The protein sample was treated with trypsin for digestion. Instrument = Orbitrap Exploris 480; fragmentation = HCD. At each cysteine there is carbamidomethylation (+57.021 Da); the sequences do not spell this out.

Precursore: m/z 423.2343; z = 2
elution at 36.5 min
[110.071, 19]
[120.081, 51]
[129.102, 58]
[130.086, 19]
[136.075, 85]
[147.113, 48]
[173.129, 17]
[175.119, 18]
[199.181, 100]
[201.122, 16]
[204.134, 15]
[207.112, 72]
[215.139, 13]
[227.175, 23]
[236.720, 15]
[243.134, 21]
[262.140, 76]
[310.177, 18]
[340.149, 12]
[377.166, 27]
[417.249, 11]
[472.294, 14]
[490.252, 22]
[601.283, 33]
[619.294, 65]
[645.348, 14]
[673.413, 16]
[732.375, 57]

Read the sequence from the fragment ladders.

The neutral mass is 844.454 Da for the 2+ precursor at m/z 423.2343.

y series read C-terminus first; origin at water plus a proton (19.018):
y1 147.113: +128.095 = K
y2 262.140: +115.027 = D
y3 377.166: +115.026 = D
y4 490.252: +113.086 = L/I
y5 619.294: +129.042 = E
y6 732.375: +113.081 = L/I
The gap from the last y ion to the whole peptide (MH+) is 113.09, which corresponds to L/I

This spectrum was matched to IIELDDK, which has a computed mass of 844.454 Da. The mass differences alone cannot distinguish L from I.

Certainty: secure, 99%
Interpreted peaks:
y1	147.113
y2	262.140
y3	377.166
y4	490.252
y5	619.294
y6	732.375
b2	227.175
y1-H2O	129.102
y1-NH3	130.086
y5-H2O	601.283
a2	199.181
internal IE-CO	215.139
internal IE	243.134